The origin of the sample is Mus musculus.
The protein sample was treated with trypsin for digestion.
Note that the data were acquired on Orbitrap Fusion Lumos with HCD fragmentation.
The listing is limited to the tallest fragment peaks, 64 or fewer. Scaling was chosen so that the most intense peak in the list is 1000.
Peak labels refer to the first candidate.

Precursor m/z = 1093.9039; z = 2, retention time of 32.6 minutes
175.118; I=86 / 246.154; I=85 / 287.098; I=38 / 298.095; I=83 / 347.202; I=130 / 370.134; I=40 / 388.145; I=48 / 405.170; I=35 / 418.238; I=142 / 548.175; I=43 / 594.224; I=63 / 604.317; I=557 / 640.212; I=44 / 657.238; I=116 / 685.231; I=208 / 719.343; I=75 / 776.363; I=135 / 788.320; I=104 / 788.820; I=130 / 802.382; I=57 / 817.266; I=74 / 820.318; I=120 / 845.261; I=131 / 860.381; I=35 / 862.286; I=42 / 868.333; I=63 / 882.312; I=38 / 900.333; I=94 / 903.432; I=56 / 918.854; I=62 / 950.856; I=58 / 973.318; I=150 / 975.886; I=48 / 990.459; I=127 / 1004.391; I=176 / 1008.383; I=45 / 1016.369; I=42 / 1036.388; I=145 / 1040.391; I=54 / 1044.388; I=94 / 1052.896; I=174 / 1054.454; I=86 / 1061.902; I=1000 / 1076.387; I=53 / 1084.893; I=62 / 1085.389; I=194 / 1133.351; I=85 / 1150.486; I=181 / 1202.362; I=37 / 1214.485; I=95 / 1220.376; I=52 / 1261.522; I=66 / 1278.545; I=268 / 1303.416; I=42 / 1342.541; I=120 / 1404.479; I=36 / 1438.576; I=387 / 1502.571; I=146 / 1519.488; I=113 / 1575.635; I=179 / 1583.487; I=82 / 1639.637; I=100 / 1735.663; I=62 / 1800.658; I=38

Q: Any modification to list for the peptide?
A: Yes, it bears carbamidomethylation on C5, carbamidomethylation on C7, carbamidomethylation on C9 and oxidation on M12.

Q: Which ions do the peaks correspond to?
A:
- 175.118: y1
- 246.154: y2
- 347.202: y3
- 418.238: y4
- 604.317: y5
- 719.343: y6
- 1054.454: y9
- 1214.485: y10
- 1342.541: y11
- 1502.571: y12
- 1639.637: y13
- 820.318: y13^2+
- 900.333: y14^2+
- 950.856: y15^2+
- 1036.388: y17^2+
- 287.098: b3
- 388.145: b4
- 548.175: b5
- 685.231: b6
- 845.261: b7
- 973.318: b8
- 1133.351: b9
- 1220.376: b10
- 1583.487: b13
- 802.382: y7-CH4SO
- 990.459: y9-CH4SO
- 1150.486: y10-CH4SO
- 1278.545: y11-CH4SO
- 1438.576: y12-CH4SO
- 1575.635: y13-CH4SO
- 788.320: y13-CH4SO^2+
- 1735.663: y14-CH4SO
- 868.333: y14-CH4SO^2+
- 918.854: y15-CH4SO^2+
- 1004.391: y17-CH4SO^2+
- 370.134: b4-H2O
- 1202.362: b10-H2O
- 1303.416: b11-H2O
- 1519.488: b13-CH4SO
- 657.238: a6
- 817.266: a7
- 1061.902: precursor-CH4SO^2+
- 1084.893: precursor-H2O^2+
- 1085.389: precursor-NH3^2+
- 298.095: int(C(+57.02)H)
- 788.820: y13-CH4SO^2+ 13C

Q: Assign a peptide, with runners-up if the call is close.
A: DGNTC(+57.02)HC(+57.02)QC(+57.02)STM(+15.99)DWATAR (confidence 99%)

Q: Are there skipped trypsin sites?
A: Count: 0.

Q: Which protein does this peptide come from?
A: Resistin-like gamma (Retnlg, Q8K426), residues 95 to 112.